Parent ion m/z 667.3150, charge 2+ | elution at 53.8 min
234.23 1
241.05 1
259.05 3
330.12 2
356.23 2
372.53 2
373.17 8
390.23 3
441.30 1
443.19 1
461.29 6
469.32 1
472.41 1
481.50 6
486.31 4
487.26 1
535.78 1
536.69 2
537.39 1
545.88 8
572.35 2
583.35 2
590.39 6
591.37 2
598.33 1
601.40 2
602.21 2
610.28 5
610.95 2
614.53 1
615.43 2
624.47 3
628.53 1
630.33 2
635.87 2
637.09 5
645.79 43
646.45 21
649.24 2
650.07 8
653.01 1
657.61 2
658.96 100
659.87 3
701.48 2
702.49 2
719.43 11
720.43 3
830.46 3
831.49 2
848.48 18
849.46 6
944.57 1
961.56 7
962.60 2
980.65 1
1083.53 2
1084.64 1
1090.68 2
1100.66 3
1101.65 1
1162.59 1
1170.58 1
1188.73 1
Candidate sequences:
1. [Carbamyl]-AEEIEEEARSK (0.90)
Mods: carbamylation on the N-terminus
Precursor mass error: -0.2 ppm
Matched intensity: 32%
Bond coverage: 9 of 10
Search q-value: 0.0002
Protein: Global transcriptional regulator CodY (codY, P39779)
Residues: 159-169
Precursor neutral mass: 1332.615 Da
Residues whose order the peaks leave open: S10-K11
Matched peaks:
  848.48 y7
  719.43 y6
  545.88 y9²⁺
  373.17 b3
  961.56 y8
  590.39 y5
  461.29 y4
  481.50 y8²⁺
  849.46 y7+i
  610.28 y10²⁺
  486.31 b4
  830.46 y7-H2O
  720.43 y6+i
  1100.66 b9
  390.23 y3
  615.43 b5
  962.60 y8+i
  1090.68 y9
  572.35 y5-H2O
  1083.53 b9-NH3
  591.37 y5+i
  1084.64 b9-NH3+i
  1101.65 b9+i
  487.26 b4+i

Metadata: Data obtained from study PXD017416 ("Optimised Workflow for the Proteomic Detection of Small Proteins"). The sample was prepared from Bacillus subtilis subsp. subtilis str. 168. Experimental condition: strain: 168 trp+; material: cells; extract: Lys-C digest; method: LTQ Orbitrap Elite, CID. For these spectra the fragmentation method was CID. Fragment masses are of low resolution, good to about 0.5 m/z.